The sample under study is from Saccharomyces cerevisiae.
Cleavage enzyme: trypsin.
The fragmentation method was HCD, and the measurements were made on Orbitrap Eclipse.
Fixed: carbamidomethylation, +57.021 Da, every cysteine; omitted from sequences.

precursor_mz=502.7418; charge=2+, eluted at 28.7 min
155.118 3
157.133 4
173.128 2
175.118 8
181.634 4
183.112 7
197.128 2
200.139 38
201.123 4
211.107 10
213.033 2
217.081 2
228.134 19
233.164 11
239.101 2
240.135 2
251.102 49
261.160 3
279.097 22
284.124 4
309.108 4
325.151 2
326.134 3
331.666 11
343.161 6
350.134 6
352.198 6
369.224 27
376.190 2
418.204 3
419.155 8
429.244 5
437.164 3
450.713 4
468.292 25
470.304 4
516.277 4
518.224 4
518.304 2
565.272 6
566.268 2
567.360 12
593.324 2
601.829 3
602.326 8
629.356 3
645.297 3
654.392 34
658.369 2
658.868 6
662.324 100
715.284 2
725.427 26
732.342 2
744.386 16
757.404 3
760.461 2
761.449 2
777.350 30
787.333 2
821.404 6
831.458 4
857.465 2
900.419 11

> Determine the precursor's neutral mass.
1003.469 Da, the result of (m/z minus 1.00728) times 2.

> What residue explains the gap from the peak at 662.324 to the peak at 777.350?
For a gap of 115.026, the match is aspartate (D), with residue mass 115.027.

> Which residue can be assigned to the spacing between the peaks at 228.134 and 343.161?
Here the gap is 115.027, a match for aspartate (D) with its residue mass of 115.027.

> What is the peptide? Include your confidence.
NLDPFNER [confident, 99%]

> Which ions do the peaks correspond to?
y1 175.118; y3 418.204; y4 565.272; y5 662.324; y5++ 331.666; y6 777.350; b2 228.134; b3 343.161; y5-NH3 645.297; b2-NH3 211.107; b3-H2O 325.151; b3-NH3 326.134; a2 200.139
Further peaks fit a co-eluting peptide: DYASVVPPR, 2+, precursor 502.26. Ions: b2 279.097; b3 350.134; y3 369.224; b4 437.164; y4 468.292; y5 567.360; y6 654.392; y7 725.427